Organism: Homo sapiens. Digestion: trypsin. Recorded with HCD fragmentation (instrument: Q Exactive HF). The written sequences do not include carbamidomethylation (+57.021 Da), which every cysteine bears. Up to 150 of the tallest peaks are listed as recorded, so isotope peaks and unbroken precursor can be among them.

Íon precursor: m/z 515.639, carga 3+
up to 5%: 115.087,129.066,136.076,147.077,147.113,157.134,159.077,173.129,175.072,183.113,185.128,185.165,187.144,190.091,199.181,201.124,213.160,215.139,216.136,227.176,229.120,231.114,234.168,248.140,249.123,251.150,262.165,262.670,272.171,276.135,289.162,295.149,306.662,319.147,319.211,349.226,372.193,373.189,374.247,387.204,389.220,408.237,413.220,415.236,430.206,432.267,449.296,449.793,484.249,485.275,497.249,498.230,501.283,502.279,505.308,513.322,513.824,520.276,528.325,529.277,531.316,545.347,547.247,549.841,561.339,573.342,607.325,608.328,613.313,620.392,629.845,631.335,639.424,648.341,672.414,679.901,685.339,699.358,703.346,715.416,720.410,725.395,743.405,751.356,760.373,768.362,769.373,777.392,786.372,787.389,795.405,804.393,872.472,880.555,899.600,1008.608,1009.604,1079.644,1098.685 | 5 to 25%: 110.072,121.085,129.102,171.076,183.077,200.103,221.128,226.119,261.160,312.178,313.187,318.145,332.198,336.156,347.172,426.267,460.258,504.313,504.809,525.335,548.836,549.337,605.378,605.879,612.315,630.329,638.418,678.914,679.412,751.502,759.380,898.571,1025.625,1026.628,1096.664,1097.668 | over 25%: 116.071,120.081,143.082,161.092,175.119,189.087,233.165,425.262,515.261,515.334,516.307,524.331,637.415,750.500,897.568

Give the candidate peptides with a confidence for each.
STFLAQFLLVLHR (99%)

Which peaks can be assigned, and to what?
120.081 (imm. F), 637.415 (y5), 897.568 (y7), 524.331 (y4), 750.500 (y6), 161.092 (a2), 425.262 (y3), 233.165 (internal-FL-CO), 175.119 (y1), 189.087 (b2), 898.571 (y7 iso1), 1096.664 (y9), 261.160 (internal-FL), 318.145 (b3-H2O), 638.418 (y5 iso1), 200.103 (internal-AQ), 548.836 (y9²⁺), 312.178 (y2), 1025.625 (y8), 751.502 (y6 iso1), 1097.668 (y9 iso1), 504.809 (y8-NH3²⁺), 525.335 (y4 iso1), 347.172 (internal-AQF), 313.187 (internal-LAQ), 460.258 (internal-FLAQ), 605.378 (y10²⁺), 549.337 (y9²⁺ iso1), 171.076 (b2-H2O), 221.128 (internal-TF-CO), 1026.628 (y8 iso1), 630.329 (b6-H2O), 121.085 (imm. F iso1), 426.267 (y3 iso1), 332.198 (internal-FLA), 605.879 (y10²⁺ iso1), 679.412 (y11²⁺ iso1), 110.072 (imm. H), 678.914 (y11²⁺), 336.156 (b3), 185.128 (internal-LA), 505.308 (y8-NH3²⁺ iso1), 157.134 (internal-LA-CO), 234.168 (internal-FL-CO iso1), 276.135 (internal-QF), 185.165 (internal-LV-CO), 249.123 (internal-TF), 513.322 (y8²⁺), 199.181 (internal-LL-CO), 1008.608 (y8-NH3), 1079.644 (y9-NH3), 295.149 (y2-NH3), 408.237 (y3-NH3), 231.114 (internal-TF-H2O), 248.140 (internal-QF-CO), 262.165 (internal-FL iso1), 520.276 (b5), 1009.604 (y8-NH3 iso1), 319.147 (b3-H2O iso1), 777.392 (b7-H2O), 319.211 (y5²⁺), 795.405 (b7), 620.392 (y5-NH3), 227.176 (internal-LL), 374.247 (internal-FLL), 549.841 (y9²⁺ iso2), 648.341 (b6), 262.670 (y4²⁺), 190.091 (b2 iso1), 513.824 (y8²⁺ iso1), 639.424 (y5 iso2), 631.335 (b6-H2O iso1), 389.220 (internal-QFL), 213.160 (internal-LV), 251.150 (internal-LH)